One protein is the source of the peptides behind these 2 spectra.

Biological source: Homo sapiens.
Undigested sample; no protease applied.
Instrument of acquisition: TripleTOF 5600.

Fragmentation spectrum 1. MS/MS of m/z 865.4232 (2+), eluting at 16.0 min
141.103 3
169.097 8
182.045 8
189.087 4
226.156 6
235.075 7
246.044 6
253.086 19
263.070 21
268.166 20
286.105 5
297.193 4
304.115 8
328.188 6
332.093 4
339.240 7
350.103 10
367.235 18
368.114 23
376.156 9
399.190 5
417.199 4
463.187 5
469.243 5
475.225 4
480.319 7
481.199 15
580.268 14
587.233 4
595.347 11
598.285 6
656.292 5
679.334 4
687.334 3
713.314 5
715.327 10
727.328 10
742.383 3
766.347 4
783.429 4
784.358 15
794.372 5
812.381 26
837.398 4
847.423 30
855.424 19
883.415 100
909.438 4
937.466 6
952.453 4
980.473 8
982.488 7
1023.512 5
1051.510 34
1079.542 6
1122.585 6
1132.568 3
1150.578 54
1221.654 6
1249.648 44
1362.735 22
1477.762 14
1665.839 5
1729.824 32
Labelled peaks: 883.415 is b9, 1150.578 is b12, 1249.648 is b13, 1051.510 is b11, 847.423 is y8, 368.114 is y3, 1362.735 is b14, 263.070 is internal DM(ox), 268.166 is internal VPA, 253.086 is y2, 855.424 is a9, 367.235 is internal VPAV, 784.358 is b8, 481.199 is y4, 1477.762 is b15, 580.268 is y5, 595.347 is internal PAVVID, 350.103 is y3-18, 727.328 is b7, 376.156 is internal IDM(ox), 304.115 is y3-64, 980.473 is b10, 169.097 is b2, 480.319 is internal PAVVI, 235.075 is y2-18, 1122.585 is a12, 1221.654 is a13, 226.156 is internal PK, 598.285 is b6, 328.188 is internal VID, 656.292 is internal PKGDEE, 463.187 is y4-18, 469.243 is b5, 1023.512 is a11, 783.429 is y8-64, 679.334 is y6, 475.225 is internal VIDM(ox), 766.347 is b8-18, 297.193 is b3, 189.087 is y2-64, 417.199 is y4-64, 1132.568 is y11, 141.103 is a2
Best hit: APKGDEEGVPAVVIDM(ox)S
Confidence in the match: 0.99

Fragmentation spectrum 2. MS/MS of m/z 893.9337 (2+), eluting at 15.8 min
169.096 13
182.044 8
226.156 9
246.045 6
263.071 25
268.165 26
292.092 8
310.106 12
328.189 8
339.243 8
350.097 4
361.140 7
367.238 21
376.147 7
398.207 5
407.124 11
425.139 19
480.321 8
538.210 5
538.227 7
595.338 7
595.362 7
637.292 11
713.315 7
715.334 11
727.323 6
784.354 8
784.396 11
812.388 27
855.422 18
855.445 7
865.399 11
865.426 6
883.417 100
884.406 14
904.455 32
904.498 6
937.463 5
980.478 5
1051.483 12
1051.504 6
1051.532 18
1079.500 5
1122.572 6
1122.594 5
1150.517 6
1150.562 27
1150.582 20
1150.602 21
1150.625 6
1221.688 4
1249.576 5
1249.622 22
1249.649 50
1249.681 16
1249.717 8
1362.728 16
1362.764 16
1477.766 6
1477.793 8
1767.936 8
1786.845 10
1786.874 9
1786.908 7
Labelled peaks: 883.417 is b9, 1249.649 is b13, 904.455 is y9, 268.165 is internal VPA, 263.071 is internal DM(ox), 367.238 is internal VPAV, 1150.582 is b12, 425.139 is y4, 855.422 is a9, 1362.728 is b14, 169.096 is b2, 310.106 is y3, 637.292 is y6, 865.399 is b9-18, 407.124 is y4-18, 226.156 is internal PK, 1786.874 is prec, 784.354 is b8, 328.189 is internal VID, 480.321 is internal PAVVI, 292.092 is y3-18, 361.140 is y4-64, 1477.766 is b15, 727.323 is b7, 1051.504 is b11, 398.207 is internal PKGD, 980.478 is b10, 538.210 is y5
Best hit: APKGDEEGVPAVVIDM(ox)SG
Confidence in the match: 0.99

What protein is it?
Plastin-2 (LCP1, P13796).

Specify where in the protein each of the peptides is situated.
APKGDEEGVPAVVIDMS (307-323), APKGDEEGVPAVVIDMSG (307-324).

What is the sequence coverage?
18 of 627 residues (3%).